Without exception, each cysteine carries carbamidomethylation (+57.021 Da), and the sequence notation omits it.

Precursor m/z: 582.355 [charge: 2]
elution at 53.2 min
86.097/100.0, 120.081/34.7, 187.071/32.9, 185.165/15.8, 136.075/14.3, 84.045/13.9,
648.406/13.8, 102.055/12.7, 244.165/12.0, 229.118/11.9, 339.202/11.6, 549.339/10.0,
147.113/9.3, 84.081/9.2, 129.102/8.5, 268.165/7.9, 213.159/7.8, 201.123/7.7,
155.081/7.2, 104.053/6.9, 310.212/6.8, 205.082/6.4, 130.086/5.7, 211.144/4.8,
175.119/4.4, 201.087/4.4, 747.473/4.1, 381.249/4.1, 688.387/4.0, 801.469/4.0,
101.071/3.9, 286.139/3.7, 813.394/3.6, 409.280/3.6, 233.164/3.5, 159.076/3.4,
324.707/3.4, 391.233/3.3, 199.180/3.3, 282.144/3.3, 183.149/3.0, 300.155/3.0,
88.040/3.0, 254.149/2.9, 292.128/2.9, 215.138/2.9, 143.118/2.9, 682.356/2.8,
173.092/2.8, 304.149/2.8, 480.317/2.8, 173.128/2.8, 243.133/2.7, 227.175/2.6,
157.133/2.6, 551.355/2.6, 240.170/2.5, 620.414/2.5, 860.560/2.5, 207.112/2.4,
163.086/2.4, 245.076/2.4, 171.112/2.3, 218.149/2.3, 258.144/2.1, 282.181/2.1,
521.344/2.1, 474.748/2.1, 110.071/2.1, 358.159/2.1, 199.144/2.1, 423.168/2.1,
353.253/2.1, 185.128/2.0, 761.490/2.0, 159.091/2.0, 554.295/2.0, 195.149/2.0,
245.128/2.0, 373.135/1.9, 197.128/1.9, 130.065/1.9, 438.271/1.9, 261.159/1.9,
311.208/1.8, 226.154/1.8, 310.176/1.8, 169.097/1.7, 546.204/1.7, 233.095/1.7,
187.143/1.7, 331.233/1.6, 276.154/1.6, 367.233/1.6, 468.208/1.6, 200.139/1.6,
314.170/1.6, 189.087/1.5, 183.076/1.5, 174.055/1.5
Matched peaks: 205.082 (y2 +EG) | 304.149 (y3 +V) | 213.159 (b2 +VL) | 310.212 (b3 +P) | 367.233 (b4 +G) | 480.317 (b5 +I) | 551.355 (b6 +A) | 648.406 (b7 +P) | 761.490 (b8 +L) | 860.560 (b9 +V) | 187.071 (y2-H2O) | 286.139 (y3-H2O) | 195.149 (b2-H2O) | 185.165 (a2) | 620.414 (a7) | 268.165 (int LPG) | 282.181 (int IAP) | 339.202 (int PGIA) | 381.249 (int LPGI) | 409.280 (int PLVV) | 549.339 (int PGIAPL) | 84.045 (imm E-H2O) | 86.097 (imm L/I) | 102.055 (imm E)
Possible sequences:
#1 VLPGIAPLVVEG, probability 0.99
Modified residues: none; Chemical formula: C55H94N12O15; Calculated mass: 1162.6962 Da; Bonds covered: 9 of 11; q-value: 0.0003; Protein: Phosphoglycerate kinase (pgk, B5Y8I0); Protein positions: 382-393; Neutral mass: 1162.695 Da

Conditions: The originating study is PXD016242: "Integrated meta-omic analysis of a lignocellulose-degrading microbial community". Sample conditions: organism: SEM1b microbial consortium (Ruminiclostridium thermocellum, Coprothermobacter proteolyticus, Methanothermobacter thermautotrophicus and others); material: cells from culture; medium: spruce cellulose medium; time: 18 h. Cleavage enzyme: trypsin. Spectra from Q Exactive, fragmentation method HCD.